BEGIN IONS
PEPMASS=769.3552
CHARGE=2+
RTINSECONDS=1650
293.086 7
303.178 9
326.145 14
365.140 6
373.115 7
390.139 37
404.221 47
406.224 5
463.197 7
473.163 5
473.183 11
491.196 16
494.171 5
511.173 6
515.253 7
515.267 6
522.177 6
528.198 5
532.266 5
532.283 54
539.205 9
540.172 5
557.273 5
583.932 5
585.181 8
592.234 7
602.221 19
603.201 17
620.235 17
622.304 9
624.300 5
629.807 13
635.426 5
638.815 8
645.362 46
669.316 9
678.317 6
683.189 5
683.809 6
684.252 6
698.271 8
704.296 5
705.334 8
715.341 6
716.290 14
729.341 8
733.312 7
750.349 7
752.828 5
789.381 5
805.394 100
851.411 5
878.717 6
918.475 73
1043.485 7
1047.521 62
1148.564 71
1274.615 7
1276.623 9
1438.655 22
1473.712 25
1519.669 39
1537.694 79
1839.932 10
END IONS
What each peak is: 303.178: y2 +QR | 404.221: y3 +T | 532.283: y4 +Q | 645.362: y5 +L | 805.394: y6 +C[Carbamidomethyl] | 918.475: y7 +L | 1047.521: y8 +E | 1148.564: y9 +T | 1276.623: y10 +Q | 638.815: y10++ | 390.139: b3 +M[Oxidation]NQ | 491.196: b4 +T | 620.235: b5 +E | 733.312: b6 +L | 515.253: y4-NH3 | 515.267: y8-H2O++ | 629.807: y10-H2O++ | 326.145: b3-CH4SO | 373.115: b3-NH3 | 473.183: b4-H2O | 602.221: b5-H2O | 603.201: b5-NH3 | 669.316: b6-CH4SO | 716.290: b6-NH3 | 463.197: a4 | 592.234: a5 | 1537.694: prec
Likeliest peptide: M[Oxidation]NQTELC[Carbamidomethyl]LQTQR
Reliability: 99%
Not ruled out: none
Formula: C60H104N20O23S2; Precursor mass error: -4.3 ppm; Share of listed intensity explained: 72%; Bond coverage: 9 of 11; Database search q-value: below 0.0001; Source protein: NLR family pyrin domain containing 8 (NLRP8, E1BL33); Protein's organism: Bos taurus

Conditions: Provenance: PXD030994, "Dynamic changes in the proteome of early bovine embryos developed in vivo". Species: Bos taurus. Recorded for this sample: strain: Holstein (donor dams); material: pooled embryos; setting: developed in vivo; time: 8-12 cell stage. Peptides were generated by digestion with trypsin. Acquired on timsTOF Pro.